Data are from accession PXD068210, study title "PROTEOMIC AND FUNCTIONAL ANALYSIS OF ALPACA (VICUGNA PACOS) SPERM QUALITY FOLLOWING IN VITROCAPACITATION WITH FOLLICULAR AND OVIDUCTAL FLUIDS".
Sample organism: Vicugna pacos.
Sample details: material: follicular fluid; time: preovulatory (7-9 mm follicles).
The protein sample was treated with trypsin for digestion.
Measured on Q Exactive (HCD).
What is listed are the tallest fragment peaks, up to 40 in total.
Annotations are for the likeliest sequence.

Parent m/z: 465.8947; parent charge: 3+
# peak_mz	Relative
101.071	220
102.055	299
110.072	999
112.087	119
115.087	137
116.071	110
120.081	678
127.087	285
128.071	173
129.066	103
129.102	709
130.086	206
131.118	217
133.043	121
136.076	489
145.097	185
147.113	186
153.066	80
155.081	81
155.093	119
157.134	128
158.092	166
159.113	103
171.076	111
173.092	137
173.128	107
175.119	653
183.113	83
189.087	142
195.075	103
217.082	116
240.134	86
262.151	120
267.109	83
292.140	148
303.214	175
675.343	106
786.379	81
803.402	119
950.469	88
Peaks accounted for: y1+ (175.119), y2+ (303.214), y5+ (675.343), y6+ (803.402), y7+ (950.469), y1-NH3+ (158.092), y6-NH3+ (786.379), imm Q (101.071), imm E (102.055), imm R-NH3 (112.087), imm F (120.081), imm C(cam) (133.043)
Top hit: LC(+57.02)TAFQENEKR
Confidence in the match: 99%
Mods: carbamidomethylation on C2; Formula: C58H94N18O20S; Calculated mass: 1394.6612 Da; Error: +0.7 ppm; Bonds covered: 5 of 10; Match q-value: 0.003; Source protein: Albumin (ALB, A0A6I9IHM8); Location: 146-156; Peptide ends: one end was not made by the enzyme; Order taken from the database: L1-A4, E7-E9